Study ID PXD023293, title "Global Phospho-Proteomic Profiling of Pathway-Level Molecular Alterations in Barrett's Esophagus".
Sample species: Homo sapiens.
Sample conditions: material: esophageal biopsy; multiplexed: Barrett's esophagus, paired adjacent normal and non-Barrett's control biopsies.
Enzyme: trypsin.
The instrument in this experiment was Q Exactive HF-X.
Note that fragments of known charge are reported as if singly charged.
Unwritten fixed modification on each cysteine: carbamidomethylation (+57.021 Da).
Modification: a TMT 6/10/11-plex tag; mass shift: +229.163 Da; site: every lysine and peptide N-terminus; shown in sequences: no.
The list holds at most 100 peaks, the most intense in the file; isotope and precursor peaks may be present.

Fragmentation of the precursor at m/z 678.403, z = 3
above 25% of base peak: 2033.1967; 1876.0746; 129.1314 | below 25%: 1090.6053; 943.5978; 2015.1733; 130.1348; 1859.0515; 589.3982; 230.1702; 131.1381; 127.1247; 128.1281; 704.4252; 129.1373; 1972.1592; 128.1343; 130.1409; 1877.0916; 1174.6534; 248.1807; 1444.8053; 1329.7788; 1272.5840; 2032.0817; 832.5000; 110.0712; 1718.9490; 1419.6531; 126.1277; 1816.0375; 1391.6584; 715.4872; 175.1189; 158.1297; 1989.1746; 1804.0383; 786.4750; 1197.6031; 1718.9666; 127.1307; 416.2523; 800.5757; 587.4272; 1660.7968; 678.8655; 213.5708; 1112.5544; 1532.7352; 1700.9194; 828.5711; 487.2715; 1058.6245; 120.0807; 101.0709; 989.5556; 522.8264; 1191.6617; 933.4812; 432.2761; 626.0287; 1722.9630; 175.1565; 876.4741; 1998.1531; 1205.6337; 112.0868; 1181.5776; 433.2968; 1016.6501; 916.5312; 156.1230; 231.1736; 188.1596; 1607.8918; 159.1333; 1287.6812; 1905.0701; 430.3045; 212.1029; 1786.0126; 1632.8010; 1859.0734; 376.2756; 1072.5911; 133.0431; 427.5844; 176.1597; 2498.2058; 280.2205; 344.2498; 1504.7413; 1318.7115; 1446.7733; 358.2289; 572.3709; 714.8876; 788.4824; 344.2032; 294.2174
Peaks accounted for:
101.0709 imm Q
112.0868 imm R-NH3
126.1277 reporter ion
127.1247 reporter ion
127.1307 reporter ion
128.1281 reporter ion
128.1343 reporter ion
129.1314 reporter ion
129.1373 reporter ion
130.1348 reporter ion
130.1409 reporter ion
131.1381 reporter ion
230.1702 intact tag
231.1736 intact tag M+1
294.2174 b1^2
376.2756 y1
587.4272 b1
714.8876 y10-H2O^2
800.5757 a3
828.5711 b3
943.5978 b4
1072.5911 y7-H2O
1090.6053 y7
1205.6337 y8
1446.7733 y10
2033.1967 precursor
Shortlist:
1. KIQDLSDNREK - high
Elemental formula: C79[13C]12H156N21[15N]3O27
Explained intensity: 53%
From protein: Kinetochore protein Nuf2 (NUF2, Q9BZD4)
Taxon: Homo sapiens
Measured neutral mass: 2032.187 Da